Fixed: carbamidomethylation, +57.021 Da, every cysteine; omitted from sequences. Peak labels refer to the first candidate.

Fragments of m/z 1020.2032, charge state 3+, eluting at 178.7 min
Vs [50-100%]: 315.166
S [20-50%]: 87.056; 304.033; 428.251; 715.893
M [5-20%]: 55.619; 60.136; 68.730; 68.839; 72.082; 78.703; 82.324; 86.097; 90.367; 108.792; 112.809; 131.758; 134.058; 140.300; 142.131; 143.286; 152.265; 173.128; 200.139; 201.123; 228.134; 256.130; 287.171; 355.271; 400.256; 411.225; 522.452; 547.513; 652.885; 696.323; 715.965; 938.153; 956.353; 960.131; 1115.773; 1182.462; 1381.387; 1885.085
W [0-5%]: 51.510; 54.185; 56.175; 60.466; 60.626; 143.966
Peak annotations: b3 = 315.166, Imm-N = 87.056, b4 = 428.251, Imm-L/I = 86.097, y4-H2O = 400.256, b2 = 201.123, int. LN-CO = 200.139, int. LN = 228.134, a2 = 173.128, a3 = 287.171, b4-NH3 = 411.225, Imm-V = 72.082
Top hit: SLNLPGDSWPAFVIQDLADQTKFPLTGK, 60%
Observed mass: 3057.588 Da

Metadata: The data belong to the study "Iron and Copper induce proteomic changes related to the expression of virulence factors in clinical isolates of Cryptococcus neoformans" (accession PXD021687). Source organism: Cryptococcus neoformans VNI. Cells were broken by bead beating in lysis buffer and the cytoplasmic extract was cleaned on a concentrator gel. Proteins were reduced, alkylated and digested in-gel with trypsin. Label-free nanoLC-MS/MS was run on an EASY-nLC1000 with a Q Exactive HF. Sample details: strain: clinical isolate 2807 (VNI); material: cytoplasmic protein extract of yeast cells; medium: minimal medium. For digestion, trypsin was used. These spectra were measured on Q Exactive HF.